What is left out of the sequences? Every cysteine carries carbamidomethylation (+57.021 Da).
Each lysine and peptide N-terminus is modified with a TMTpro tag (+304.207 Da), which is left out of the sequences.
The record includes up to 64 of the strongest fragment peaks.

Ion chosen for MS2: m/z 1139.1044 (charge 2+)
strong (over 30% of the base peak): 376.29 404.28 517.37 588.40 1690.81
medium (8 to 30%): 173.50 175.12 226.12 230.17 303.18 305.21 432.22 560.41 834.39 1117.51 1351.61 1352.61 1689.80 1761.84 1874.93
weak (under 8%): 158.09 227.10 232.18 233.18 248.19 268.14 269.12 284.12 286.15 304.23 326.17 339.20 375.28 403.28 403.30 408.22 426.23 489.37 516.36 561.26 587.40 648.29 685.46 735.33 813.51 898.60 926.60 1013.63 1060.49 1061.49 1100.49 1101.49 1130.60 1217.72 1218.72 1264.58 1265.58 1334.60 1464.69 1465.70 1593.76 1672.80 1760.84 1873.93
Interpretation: VLAPQISFGPEVSSEEQR
How sure: 99%
PTMs: only the fixed ones; Elemental formula: C94[13C]7H162N24[15N]2O33; Calculated monoisotopic mass: 2276.1973 Da; Precursor mass error: -1.3 ppm; Matched intensity: 79%; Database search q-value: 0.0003; Observed mass: 2276.194 Da; Residues whose order the peaks leave open: P10-E11
Peak identities:
158.09  y1-NH3
175.12  y1
226.12  PQ internal
227.10  PE internal
284.12  GPE internal
286.15  y2-NH3
303.18  y2
305.21  tag ion
326.17  PEV internal
339.20  PQI internal
376.29  a1
404.28  b1
426.23  PQIS internal
432.22  y3
489.37  a2
517.37  b2
560.41  a3
561.26  y4
588.40  b3
648.29  y5
685.46  b4
735.33  y6
813.51  b5
834.39  y7
898.60  a6
926.60  b6
1013.63  b7
1060.49  y9
1100.49  y10-NH3
1101.49  y10-NH3 isotope
1117.51  y10
1130.60  p-NH3 2+
1217.72  b9
1264.58  y11
1351.61  y12
1352.61  y12 isotope
1464.69  y13
1689.80  y15
1760.84  y16
1873.93  y17

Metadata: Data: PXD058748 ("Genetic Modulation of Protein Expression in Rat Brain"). Sample source (organism): Rattus norvegicus. Experimental condition: material: whole brain. The protease here was trypsin. MS2 spectra: HCD, acquired on Orbitrap Fusion.